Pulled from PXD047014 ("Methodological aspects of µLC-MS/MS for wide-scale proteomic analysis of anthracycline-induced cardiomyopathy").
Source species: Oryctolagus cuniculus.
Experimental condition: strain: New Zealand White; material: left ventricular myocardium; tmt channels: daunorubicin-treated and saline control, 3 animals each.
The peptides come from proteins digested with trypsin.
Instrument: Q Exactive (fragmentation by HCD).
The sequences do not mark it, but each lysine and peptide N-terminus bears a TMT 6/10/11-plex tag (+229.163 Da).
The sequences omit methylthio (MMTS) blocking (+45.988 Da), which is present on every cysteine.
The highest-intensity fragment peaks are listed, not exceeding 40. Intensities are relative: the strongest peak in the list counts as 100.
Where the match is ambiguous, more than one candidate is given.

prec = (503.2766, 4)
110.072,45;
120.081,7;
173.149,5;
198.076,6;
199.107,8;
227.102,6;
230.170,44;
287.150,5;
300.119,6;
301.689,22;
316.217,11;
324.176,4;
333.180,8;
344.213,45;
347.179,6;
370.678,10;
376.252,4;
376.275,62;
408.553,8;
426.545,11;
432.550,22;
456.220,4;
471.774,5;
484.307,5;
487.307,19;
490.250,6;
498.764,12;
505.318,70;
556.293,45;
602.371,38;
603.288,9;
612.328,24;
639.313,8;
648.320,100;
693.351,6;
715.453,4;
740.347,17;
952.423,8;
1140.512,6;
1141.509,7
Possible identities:
1. NPDHFRPSDLPEK, probability 0.99
PTMs: only the fixed ones; Molecular formula: C84[13C]8H142N22[15N]2O26; Error: +1.8 ppm; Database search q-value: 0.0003; Protein match: Serum amyloid A protein (SAA4, G1TGM2); Residues: 150-162; Organism: Oryctolagus cuniculus; Residues the ladder does not order: P2-D3, F5-R6, P7-D9
Matched peaks:
648.320 → b_9^2
505.318 → y_2
376.275 → y_1
110.072 → imm(H)
344.213 → b_1
556.293 → b_3
230.170 → whole tag
602.371 → y_3
432.550 → b_9^3
301.689 → y_3^2
487.307 → y_2-H2O
498.764 → b_6^2
316.217 → a_1
199.107 → int. PE-CO
639.313 → b_9-H2O^2
120.081 → imm(F)
490.250 → b_6-NH3^2
693.351 → b_4
347.179 → b_4^2
227.102 → int. PE
300.119 → int. PSD
456.220 → int. RPSD
715.453 → y_4